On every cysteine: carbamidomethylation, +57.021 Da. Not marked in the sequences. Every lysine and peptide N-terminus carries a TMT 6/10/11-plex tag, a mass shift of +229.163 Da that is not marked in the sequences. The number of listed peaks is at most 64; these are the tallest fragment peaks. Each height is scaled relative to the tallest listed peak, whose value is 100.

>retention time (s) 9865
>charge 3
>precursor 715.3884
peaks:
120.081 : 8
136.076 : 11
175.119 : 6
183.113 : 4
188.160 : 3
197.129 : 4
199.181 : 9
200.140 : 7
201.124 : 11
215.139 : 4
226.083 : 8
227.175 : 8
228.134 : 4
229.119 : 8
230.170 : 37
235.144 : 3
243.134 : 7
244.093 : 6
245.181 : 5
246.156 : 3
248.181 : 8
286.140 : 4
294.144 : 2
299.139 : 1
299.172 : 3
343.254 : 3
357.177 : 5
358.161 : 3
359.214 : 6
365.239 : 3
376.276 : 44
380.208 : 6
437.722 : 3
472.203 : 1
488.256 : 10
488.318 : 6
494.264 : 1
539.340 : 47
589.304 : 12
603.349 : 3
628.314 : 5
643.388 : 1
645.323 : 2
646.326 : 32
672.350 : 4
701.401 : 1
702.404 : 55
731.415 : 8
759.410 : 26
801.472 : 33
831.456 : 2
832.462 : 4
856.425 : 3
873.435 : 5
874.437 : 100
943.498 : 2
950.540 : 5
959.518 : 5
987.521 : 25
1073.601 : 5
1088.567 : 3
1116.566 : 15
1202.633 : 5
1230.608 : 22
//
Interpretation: EETGIDLENIVYYK 0.99
Molecular formula: C92[13C]8H156N18[15N]2O31
Bonds covered: 13 of 13
Protein: [F-actin]-monooxygenase MICAL2 (MICAL2, O94851)
Position in protein: 280-293
Measured neutral mass: 2143.143 Da
Matched peaks: 874.437 is b6, 702.404 is y3, 539.340 is y2, 376.276 is y1, 230.170 is cleaved tag, 801.472 is y4, 646.326 is b4, 759.410 is b5, 987.521 is b7, 1230.608 is b9, 1116.566 is b8, 589.304 is b3, 136.076 is immonium Y, 201.124 is internal-ID-CO, 488.256 is b2, 226.083 is internal-EN-H2O, 229.119 is internal-ID, 731.415 is a5, 243.134 is internal-LE, 200.140 is internal-NI-CO, 359.214 is b1, 244.093 is internal-EN, 357.177 is internal-LEN, 628.314 is b4-H2O, 215.139 is internal-LE-CO, 286.140 is internal-GID, 228.134 is internal-NI, 358.161 is internal-DLE, 856.425 is b6-H2O, 1088.567 is a8, 472.203 is internal-DLEN

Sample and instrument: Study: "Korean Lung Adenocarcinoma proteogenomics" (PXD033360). The material is from Homo sapiens. Sample conditions: material: lung tissue; clinical group: never-smoker lung adenocarcinoma without EGFR or ALK alteration; extract: tryptic peptides, high-pH reversed-phase fraction, global proteome; fraction: 6. Digestion was done with trypsin. How were the spectra acquired? On Q Exactive, using HCD.